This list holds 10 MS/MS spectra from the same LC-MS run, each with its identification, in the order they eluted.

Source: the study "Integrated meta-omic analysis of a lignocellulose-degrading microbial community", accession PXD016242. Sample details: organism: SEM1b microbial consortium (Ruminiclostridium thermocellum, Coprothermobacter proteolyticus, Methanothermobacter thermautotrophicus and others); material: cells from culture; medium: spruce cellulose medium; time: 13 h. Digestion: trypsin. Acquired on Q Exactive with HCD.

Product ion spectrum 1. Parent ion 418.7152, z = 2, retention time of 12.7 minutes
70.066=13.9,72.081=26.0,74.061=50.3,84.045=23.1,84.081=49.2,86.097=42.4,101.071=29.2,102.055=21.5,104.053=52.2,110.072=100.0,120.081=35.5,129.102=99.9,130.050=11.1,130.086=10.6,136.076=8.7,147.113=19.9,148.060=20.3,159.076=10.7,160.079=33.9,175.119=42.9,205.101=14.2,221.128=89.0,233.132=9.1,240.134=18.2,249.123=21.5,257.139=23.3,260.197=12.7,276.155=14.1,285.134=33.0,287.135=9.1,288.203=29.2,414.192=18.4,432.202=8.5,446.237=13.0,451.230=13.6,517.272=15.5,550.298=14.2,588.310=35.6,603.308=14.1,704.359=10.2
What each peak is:
m/z 175.119: y1
m/z 451.230: y3
m/z 550.298: y4
m/z 159.076: b2
m/z 287.135: b3
m/z 74.061: a1
m/z 72.081: imm. V
m/z 84.045: imm. E-H2O
m/z 101.071: imm. Q
m/z 102.055: imm. E
m/z 120.081: imm. F
Shortlist:
#1 TGQVFER (0.90)
Cleavages seen: 4 of 6 | Precursor neutral mass: 835.416 Da | Order not shown by the fragments: T1-G2, F5-E6

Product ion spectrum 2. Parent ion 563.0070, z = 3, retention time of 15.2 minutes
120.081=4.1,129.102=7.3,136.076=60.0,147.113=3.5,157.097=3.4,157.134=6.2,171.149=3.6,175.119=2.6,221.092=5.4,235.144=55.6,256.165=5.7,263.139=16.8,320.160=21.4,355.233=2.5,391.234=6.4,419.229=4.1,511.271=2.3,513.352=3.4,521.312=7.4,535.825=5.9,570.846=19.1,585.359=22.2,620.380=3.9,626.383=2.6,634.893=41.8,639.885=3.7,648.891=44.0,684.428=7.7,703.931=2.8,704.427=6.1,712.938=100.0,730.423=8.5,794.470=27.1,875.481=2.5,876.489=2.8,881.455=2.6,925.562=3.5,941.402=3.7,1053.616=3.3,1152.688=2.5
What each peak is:
m/z 147.113: y1
m/z 513.352: y4
m/z 535.825: y9++
m/z 585.359: y10++
m/z 634.893: y11++
m/z 684.428: y12++
m/z 712.938: y13++
m/z 794.470: y14++
m/z 263.139: b2
m/z 320.160: b3
m/z 419.229: b4
m/z 129.102: y1-H2O
m/z 925.562: y8-NH3
m/z 1053.616: y9-NH3
m/z 1152.688: y10-NH3
m/z 626.383: y11-NH3++
m/z 703.931: y13-H2O++
m/z 704.427: y13-NH3++
m/z 235.144: a2
m/z 391.234: a4
m/z 157.097: int GV
m/z 221.092: int YG
m/z 256.165: int GVV
m/z 355.233: int GVVV
m/z 136.076: imm. Y
Shortlist:
#1 VYGVVVQSSVRPLRK (0.99)
Cleavages seen: 8 of 14 | Precursor neutral mass: 1685.999 Da | Order not shown by the fragments: Q7-R11, P12-R14

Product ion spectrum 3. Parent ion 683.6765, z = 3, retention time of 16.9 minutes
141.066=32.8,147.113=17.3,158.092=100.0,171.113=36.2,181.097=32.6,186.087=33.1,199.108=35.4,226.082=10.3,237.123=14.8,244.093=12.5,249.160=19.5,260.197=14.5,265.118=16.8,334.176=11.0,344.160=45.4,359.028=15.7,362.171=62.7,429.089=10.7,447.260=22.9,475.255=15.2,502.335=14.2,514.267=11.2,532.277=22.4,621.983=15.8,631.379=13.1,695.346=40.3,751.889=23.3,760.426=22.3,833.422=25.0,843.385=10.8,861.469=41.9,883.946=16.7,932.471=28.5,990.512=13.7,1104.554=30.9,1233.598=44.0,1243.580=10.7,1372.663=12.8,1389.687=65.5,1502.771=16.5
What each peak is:
m/z 147.113: y1
m/z 260.197: y2
m/z 502.335: y4
m/z 631.379: y5
m/z 760.426: y6
m/z 861.469: y7
m/z 990.512: y8
m/z 1104.554: y9
m/z 1233.598: y10
m/z 1389.687: y12
m/z 695.346: y12++
m/z 1502.771: y13
m/z 751.889: y13++
m/z 833.422: y14++
m/z 883.946: y15++
m/z 932.471: y16++
m/z 621.983: y16+++
m/z 186.087: b2
m/z 1372.663: y12-NH3
m/z 158.092: a2
m/z 171.113: int IG
m/z 181.097: int PT-H2O
m/z 199.108: int PT
m/z 226.082: int EN-H2O
m/z 237.123: int TY-CO
m/z 244.093: int EN
m/z 265.118: int TY
m/z 334.176: int YIG
m/z 344.160: int PTY-H2O
m/z 362.171: int PTY
m/z 475.255: int PTYI
m/z 532.277: int PTYIG
Shortlist:
#1 NAPTYIGVENETEENKLK (0.99)
Cleavages seen: 14 of 17 | Precursor neutral mass: 2048.008 Da | Order not shown by the fragments: N1-A2, G7-V8, N15-K16

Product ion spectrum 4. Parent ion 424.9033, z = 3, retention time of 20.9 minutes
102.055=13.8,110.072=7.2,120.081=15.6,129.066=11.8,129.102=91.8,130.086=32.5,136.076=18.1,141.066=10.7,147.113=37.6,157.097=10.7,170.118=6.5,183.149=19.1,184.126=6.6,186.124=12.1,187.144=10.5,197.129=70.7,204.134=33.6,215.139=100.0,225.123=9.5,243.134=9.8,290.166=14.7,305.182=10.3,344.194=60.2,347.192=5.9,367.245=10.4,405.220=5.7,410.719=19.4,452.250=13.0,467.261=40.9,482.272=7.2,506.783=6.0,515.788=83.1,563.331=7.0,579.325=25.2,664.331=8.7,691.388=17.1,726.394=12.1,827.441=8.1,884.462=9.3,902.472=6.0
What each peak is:
m/z 147.113: y1
m/z 204.134: y2
m/z 305.182: y3
m/z 452.250: y4
m/z 664.331: y6
m/z 410.719: y7++
m/z 467.261: y8++
m/z 515.788: y9++
m/z 344.194: y9+++
m/z 243.134: b2
m/z 129.102: y1-H2O
m/z 130.086: y1-NH3
m/z 186.124: y2-H2O
m/z 506.783: y9-H2O++
m/z 225.123: b2-H2O
m/z 102.055: a1
m/z 215.139: a2
m/z 367.245: int PIR
m/z 482.272: int IRPD
m/z 579.325: int PIRPD
m/z 726.394: int PIRPDF
m/z 120.081: imm. F
Shortlist:
#1 ELPIRPDFTGK (0.99)
Cleavages seen: 8 of 10 | Precursor neutral mass: 1271.688 Da | Order not shown by the fragments: E1-L2, P6-D7

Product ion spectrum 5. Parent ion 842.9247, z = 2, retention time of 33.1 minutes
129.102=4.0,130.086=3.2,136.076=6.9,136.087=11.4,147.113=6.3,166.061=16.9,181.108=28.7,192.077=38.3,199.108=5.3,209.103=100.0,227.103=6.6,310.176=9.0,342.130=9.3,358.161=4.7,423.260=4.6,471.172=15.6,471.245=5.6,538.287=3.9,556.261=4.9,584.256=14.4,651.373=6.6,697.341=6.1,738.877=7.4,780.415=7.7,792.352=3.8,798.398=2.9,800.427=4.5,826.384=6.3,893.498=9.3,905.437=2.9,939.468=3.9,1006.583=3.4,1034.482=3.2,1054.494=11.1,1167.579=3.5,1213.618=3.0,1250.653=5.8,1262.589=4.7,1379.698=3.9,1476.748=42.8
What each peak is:
m/z 147.113: y1
m/z 310.176: y2
m/z 423.260: y3
m/z 538.287: y4
m/z 651.373: y5
m/z 780.415: y6
m/z 893.498: y7
m/z 1006.583: y8
m/z 1250.653: y10
m/z 1379.698: y11
m/z 1476.748: y12
m/z 738.877: y12++
m/z 209.103: b2
m/z 792.352: b7
m/z 905.437: b8
m/z 1034.482: b9
m/z 1262.589: b11
m/z 129.102: y1-H2O
m/z 130.086: y1-NH3
m/z 798.398: y13-H2O++
m/z 181.108: a2
m/z 199.108: int PE-CO
m/z 227.103: int PE
m/z 342.130: int PED
m/z 358.161: int DEI
m/z 471.172: int PEDE
m/z 471.245: int DEII
m/z 584.256: int PEDEI
m/z 697.341: int PEDEII
m/z 136.076: imm. Y
Shortlist:
#1 AHPEDEIIELDLYK (0.99)
Cleavages seen: 11 of 13 | Precursor neutral mass: 1683.835 Da | Order not shown by the fragments: A1-H2, D5-E6

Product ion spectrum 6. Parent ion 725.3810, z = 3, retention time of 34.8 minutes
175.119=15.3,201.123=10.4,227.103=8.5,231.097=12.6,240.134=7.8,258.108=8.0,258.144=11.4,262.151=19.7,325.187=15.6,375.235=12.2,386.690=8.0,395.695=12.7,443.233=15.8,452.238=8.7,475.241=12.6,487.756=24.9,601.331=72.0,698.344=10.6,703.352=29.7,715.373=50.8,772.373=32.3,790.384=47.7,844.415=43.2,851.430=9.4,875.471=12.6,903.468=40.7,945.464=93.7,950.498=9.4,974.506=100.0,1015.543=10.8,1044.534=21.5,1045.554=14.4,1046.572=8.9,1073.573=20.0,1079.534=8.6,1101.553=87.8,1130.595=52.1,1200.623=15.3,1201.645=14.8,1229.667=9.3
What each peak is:
m/z 175.119: y1
m/z 262.151: y2
m/z 375.235: y3
m/z 601.331: y5
m/z 715.373: y6
m/z 844.415: y7
m/z 945.464: y8
m/z 1044.534: y9
m/z 1101.553: y10
m/z 1200.623: y11
m/z 475.241: b4
m/z 703.352: b6
m/z 790.384: b7
m/z 395.695: b7++
m/z 903.468: b8
m/z 452.238: b8++
m/z 974.506: b9
m/z 487.756: b9++
m/z 1073.573: b10
m/z 1130.595: b11
m/z 1229.667: b12
m/z 698.344: y6-NH3
m/z 772.373: b7-H2O
m/z 386.690: b7-H2O++
m/z 443.233: b8-H2O++
m/z 875.471: a8
m/z 201.123: int SL
m/z 227.103: int PE
m/z 231.097: int TE
m/z 240.134: int GVT-H2O
m/z 258.144: int GVT
Shortlist:
#1 RGFNIDSLAVGVTENPEISR (0.99)
Cleavages seen: 14 of 19 | Precursor neutral mass: 2173.121 Da | Order not shown by the fragments: R1-N4, I5-D6, P16-E17
Probable co-eluting peptide: EAGIEVDLLTM(+15.99)SR (2+, m/z 725.37): b3 258.108, y7 851.430, y8 950.498, y9 1079.534

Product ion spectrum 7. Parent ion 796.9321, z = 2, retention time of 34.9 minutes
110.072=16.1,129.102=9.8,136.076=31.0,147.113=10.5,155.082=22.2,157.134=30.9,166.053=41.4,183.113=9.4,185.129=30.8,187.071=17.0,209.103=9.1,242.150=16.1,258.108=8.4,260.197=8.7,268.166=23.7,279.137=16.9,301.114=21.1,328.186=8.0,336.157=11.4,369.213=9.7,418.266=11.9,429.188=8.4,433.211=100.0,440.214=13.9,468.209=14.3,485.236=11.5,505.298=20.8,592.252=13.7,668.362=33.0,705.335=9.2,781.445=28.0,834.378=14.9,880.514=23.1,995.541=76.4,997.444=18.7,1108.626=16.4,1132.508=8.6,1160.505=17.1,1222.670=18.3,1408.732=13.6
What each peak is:
m/z 147.113: y1
m/z 260.197: y2
m/z 418.266: y4
m/z 505.298: y5
m/z 668.362: y6
m/z 781.445: y7
m/z 880.514: y8
m/z 995.541: y9
m/z 1108.626: y10
m/z 1222.670: y11
m/z 1408.732: y13
m/z 185.129: b2
m/z 242.150: b3
m/z 485.236: b5
m/z 129.102: y1-H2O
m/z 468.209: b5-NH3
m/z 157.134: a2
m/z 187.071: int GE
m/z 258.108: int AGE
m/z 301.114: int GEN
m/z 328.186: int IDV
m/z 136.076: imm. Y
Shortlist:
#1 LAGENIDVIYSSALK (0.99)
Cleavages seen: 12 of 14 | Precursor neutral mass: 1591.850 Da | Order not shown by the fragments: L1-A2, S12-A13

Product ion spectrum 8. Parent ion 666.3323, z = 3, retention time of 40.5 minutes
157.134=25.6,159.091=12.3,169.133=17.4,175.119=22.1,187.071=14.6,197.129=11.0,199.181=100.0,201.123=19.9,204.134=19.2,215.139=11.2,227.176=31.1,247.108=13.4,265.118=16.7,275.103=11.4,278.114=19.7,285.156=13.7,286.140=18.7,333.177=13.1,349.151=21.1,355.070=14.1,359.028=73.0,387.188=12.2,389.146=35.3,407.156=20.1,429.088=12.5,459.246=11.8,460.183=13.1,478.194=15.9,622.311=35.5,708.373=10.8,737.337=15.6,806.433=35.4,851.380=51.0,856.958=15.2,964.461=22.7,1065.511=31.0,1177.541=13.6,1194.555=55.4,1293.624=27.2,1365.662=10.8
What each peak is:
m/z 175.119: y1
m/z 459.246: y3
m/z 622.311: y4
m/z 737.337: y5
m/z 851.380: y6
m/z 964.461: y7
m/z 1065.511: y8
m/z 1194.555: y9
m/z 1293.624: y10
m/z 227.176: b2
m/z 199.181: a2
m/z 197.129: int TI-H2O
m/z 215.139: int TI
m/z 278.114: int YN
m/z 285.156: int NAV
m/z 349.151: int YNA
m/z 389.146: int EYN-H2O
m/z 407.156: int EYN
m/z 478.194: int EYNA
Shortlist:
#1 IIEYNAVETINDYFHR (0.99)
Cleavages seen: 10 of 15 | Precursor neutral mass: 1995.975 Da | Order not shown by the fragments: E3-A6, F14-H15

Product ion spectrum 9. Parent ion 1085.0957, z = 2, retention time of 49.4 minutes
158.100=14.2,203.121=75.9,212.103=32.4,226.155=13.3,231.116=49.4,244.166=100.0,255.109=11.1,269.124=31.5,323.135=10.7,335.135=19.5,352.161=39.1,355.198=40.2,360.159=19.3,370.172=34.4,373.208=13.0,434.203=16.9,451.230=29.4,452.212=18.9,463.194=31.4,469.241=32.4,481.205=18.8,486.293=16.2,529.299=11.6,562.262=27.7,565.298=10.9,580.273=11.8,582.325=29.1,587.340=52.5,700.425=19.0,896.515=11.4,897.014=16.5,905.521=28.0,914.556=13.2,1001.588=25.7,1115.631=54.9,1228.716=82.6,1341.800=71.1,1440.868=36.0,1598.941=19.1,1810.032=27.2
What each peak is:
m/z 244.166: y2
m/z 373.208: y3
m/z 486.293: y4
m/z 587.340: y5
m/z 700.425: y6
m/z 914.556: y8
m/z 1001.588: y9
m/z 1115.631: y10
m/z 1228.716: y11
m/z 1341.800: y12
m/z 1440.868: y13
m/z 1598.941: y15
m/z 1810.032: y17
m/z 905.521: y17++
m/z 231.116: b2
m/z 360.159: b3
m/z 226.155: y2-H2O
m/z 355.198: y3-H2O
m/z 896.515: y17-H2O++
m/z 897.014: y17-NH3++
m/z 203.121: a2
m/z 212.103: int PN
m/z 269.124: int PNG
m/z 370.172: int PNGT
m/z 469.241: int PNGTV
m/z 582.325: int PNGTVI
Shortlist:
#1 MVEPNGTVILNSTLITLEPK (0.99)
Cleavages seen: 14 of 19 | Precursor neutral mass: 2168.177 Da | Order not shown by the fragments: M1-V2, P4-N5, G6-T7, T13-L14, P19-K20

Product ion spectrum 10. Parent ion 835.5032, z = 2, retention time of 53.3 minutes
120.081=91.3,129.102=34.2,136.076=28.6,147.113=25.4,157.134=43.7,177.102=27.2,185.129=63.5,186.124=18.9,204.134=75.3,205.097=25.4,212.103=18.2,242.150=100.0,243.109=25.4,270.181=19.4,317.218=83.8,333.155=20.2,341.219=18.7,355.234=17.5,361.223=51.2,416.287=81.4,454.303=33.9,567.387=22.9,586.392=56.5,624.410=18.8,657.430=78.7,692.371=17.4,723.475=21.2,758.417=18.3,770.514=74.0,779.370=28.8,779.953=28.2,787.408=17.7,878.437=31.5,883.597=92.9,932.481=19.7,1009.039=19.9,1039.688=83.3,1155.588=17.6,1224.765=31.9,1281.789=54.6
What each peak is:
m/z 147.113: y1
m/z 204.134: y2
m/z 317.218: y3
m/z 416.287: y4
m/z 586.392: y6
m/z 657.430: y7
m/z 770.514: y8
m/z 883.597: y9
m/z 1039.688: y11
m/z 1224.765: y13
m/z 1281.789: y14
m/z 185.129: b2
m/z 242.150: b3
m/z 787.408: b9
m/z 129.102: y1-H2O
m/z 186.124: y2-H2O
m/z 157.134: a2
m/z 177.102: int GF-CO
m/z 205.097: int GF
m/z 243.109: int GGQ
m/z 270.181: int GVI
m/z 333.155: int AGFG
m/z 341.219: int AGIV
m/z 355.234: int ILAG
m/z 120.081: imm. F
Shortlist:
#1 IAGFGGQGVILAGIVLGK (0.99)
Cleavages seen: 13 of 17 | Precursor neutral mass: 1668.992 Da | Order not shown by the fragments: I1-A2, G6-Q7, G8-V9, G13-I14